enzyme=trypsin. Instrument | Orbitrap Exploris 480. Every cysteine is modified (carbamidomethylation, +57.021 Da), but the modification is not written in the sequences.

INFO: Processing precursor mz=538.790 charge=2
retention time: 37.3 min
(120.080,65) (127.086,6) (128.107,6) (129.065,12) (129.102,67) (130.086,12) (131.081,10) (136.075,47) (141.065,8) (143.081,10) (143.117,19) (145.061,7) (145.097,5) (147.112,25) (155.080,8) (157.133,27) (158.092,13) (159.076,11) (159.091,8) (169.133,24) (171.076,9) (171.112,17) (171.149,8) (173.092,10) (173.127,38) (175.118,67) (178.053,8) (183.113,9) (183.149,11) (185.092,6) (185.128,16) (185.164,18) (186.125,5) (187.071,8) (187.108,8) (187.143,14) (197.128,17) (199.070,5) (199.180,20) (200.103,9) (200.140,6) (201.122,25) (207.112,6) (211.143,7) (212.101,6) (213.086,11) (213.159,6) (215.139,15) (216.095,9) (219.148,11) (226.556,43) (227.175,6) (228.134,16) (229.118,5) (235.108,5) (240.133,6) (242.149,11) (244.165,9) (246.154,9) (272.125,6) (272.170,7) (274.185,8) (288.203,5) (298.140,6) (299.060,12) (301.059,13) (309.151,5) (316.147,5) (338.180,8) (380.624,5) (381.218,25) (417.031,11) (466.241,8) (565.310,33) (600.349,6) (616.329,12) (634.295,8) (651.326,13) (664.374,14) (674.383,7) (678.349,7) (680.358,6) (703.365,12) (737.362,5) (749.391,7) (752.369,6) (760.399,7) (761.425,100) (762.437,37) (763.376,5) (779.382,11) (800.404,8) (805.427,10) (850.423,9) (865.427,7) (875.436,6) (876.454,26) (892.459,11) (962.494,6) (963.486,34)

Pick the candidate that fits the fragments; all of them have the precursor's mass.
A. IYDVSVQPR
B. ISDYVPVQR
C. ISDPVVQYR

Option C.

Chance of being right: 99%
Fragment ions:
136.075 immonium Y
158.092 y1-17
173.127 a2
175.118 y1
183.113 b2-18
201.122 b2
298.140 b3-18
316.147 b3
338.180 y2
381.218 y6^2
466.241 y3
565.310 y4
664.374 y5
761.425 y6
876.454 y7
963.486 y8